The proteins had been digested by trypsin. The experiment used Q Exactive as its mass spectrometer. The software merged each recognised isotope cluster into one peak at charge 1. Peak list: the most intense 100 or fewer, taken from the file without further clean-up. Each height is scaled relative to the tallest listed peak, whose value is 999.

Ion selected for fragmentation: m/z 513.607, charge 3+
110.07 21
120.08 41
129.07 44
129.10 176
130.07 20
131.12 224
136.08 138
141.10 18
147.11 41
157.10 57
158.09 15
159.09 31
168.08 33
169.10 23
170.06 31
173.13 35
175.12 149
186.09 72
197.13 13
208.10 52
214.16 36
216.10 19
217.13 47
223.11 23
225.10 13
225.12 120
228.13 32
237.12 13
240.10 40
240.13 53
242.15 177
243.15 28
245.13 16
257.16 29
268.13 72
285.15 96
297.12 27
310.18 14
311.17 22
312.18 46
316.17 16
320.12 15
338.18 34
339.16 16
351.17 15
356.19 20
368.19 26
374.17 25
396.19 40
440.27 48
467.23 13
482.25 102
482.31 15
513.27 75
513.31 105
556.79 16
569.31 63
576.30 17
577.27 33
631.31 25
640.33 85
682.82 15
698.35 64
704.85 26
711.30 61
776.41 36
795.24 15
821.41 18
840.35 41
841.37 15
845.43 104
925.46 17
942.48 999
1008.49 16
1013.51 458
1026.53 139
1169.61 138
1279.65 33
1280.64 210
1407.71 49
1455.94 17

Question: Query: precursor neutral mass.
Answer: Applying (m/z − 1.00728) × 3 yields 1537.799 Da.

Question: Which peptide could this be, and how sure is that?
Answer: LQQGVAPFEEKHR
Confidence: almost certain
Also possible: none close

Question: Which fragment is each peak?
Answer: 175.12 y(1), 312.18 y(2), 440.27 y(3), 569.31 y(4), 698.35 y(5), 845.43 y(6), 942.48 y(7), 1013.51 y(8), 556.79 y(9)^2+, 1169.61 y(10), 242.15 b(2), 158.09 y(1)-NH3, 925.46 y(7)-NH3, 576.30 y(10)-H2O^2+, 1279.65 y(11)-H2O, 1280.64 y(11)-NH3, 640.33 y(11)-H2O^2+, 1407.71 y(12)-H2O, 704.85 y(12)-NH3^2+, 225.12 b(2)-NH3, 214.16 a(2), 129.10 int(GV-CO), 141.10 int(AP-CO), 157.10 int(GV), 169.10 int(AP), 186.09 int(QG), 217.13 int(PF-CO), 228.13 int(GVA), 245.13 int(PF), 285.15 int(QGV), 316.17 int(APF), 356.19 int(QGVA), 631.31 int(PFEEK), 110.07 Imm-H, 120.08 Imm-F, 243.15 b(2) iso1

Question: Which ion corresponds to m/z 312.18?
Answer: m/z 312.18 corresponds to y(2), i.e. the last 2 residues (HR), charge 1+.

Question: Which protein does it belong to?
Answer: 4-hydroxy-3-methylbut-2-en-1-yl diphosphate synthase (ferredoxin), chloroplastic (ISPG, F4K0E8), residues 369 to 381 (not unique: other genes encoding it, 2).

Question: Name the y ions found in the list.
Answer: y1, y2, y3, y4, y5, y6, y7, y8, y9 and y10.

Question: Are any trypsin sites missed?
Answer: n = 1; after K11.